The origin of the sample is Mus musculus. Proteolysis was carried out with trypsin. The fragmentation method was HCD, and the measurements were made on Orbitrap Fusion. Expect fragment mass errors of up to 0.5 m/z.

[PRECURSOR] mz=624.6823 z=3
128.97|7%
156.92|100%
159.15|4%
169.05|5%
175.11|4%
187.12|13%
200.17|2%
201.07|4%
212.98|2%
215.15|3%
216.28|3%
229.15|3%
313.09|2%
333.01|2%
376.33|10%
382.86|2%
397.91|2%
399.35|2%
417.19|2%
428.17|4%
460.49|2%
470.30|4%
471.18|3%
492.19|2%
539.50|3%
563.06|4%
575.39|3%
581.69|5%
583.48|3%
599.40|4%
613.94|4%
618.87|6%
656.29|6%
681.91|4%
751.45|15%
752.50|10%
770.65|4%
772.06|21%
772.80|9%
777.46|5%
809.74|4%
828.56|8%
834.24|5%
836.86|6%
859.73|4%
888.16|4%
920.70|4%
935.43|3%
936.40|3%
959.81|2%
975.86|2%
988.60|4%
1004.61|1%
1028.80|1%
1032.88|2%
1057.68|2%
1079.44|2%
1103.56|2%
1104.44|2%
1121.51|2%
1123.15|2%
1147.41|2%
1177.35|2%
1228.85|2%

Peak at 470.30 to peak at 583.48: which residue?
Here the gap is 113.18, a match for leucine or isoleucine (L/I) with its residue mass of 113.08.

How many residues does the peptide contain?
Number of residues: 18.

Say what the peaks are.
175.11: y1 +R, 187.12: y3^2+ +VV, 470.30: y4 +P, 583.48: y5 +L, 751.45: y7 +PA, 376.33: y7^2+, 460.49: y9^2+ +PA, 772.06: y15^2+, 201.07: b2 +EA, 1121.51: b11, 156.92: y1-H2O, 935.43: b9-H2O, 752.50: y7 isotope

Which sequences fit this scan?
EAEPAAREVPAPALPVVR
Estimated confidence: 0.99
Competing matches: none found

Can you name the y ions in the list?
y1, y3, y4, y5, y7, y9 and y15.

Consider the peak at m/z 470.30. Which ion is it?
The ion y4 accounts for m/z 470.30: the last 4 residues (PVVR), charge 1+.

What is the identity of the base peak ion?
m/z 156.92 represents y1-H2O, namely the last residue (R), charge 1+ after loss of water.